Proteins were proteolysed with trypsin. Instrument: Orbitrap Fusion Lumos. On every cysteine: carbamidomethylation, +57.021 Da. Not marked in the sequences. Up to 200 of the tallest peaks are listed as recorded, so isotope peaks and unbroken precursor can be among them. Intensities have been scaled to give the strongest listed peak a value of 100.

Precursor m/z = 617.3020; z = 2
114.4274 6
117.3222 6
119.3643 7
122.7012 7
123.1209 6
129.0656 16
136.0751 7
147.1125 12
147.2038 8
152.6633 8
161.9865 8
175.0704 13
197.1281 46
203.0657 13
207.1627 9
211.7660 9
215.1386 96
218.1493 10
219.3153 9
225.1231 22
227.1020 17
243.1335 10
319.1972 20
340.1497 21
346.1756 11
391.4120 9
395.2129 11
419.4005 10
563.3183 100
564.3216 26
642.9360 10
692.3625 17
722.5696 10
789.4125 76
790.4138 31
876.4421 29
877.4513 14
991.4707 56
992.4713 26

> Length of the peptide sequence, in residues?
The peptide has 11 residues.

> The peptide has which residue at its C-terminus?
Lysine, i.e. K.

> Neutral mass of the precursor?
The m/z less the proton mass (1.00728), all multiplied by 2, is 1232.589 Da.

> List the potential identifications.
EIDSPEPFTAK (high, 99%)

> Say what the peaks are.
147.1125 (y1 +K); 218.1493 (y2 +A); 319.1972 (y3 +T); 563.3183 (y5 +PF); 692.3625 (y6 +E); 789.4125 (y7 +P); 395.2129 (y7^2); 876.4421 (y8 +S); 991.4707 (y9 +D); 243.1335 (b2 +EI); 225.1231 (b2-18); 340.1497 (b3-18); 215.1386 (a2); 175.0704 (internal-DS-28); 203.0657 (internal-DS); 227.1020 (internal-PE); 346.1756 (internal-PFT); 564.3216 (y5 isotope); 790.4138 (y7 isotope); 877.4513 (y8 isotope); 992.4713 (y9 isotope)

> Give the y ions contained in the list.
y1, y2, y3, y5, y6, y7, y8 and y9.

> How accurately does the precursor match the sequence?
The m/z should be 617.3035 in theory, so the error is -2.5 ppm.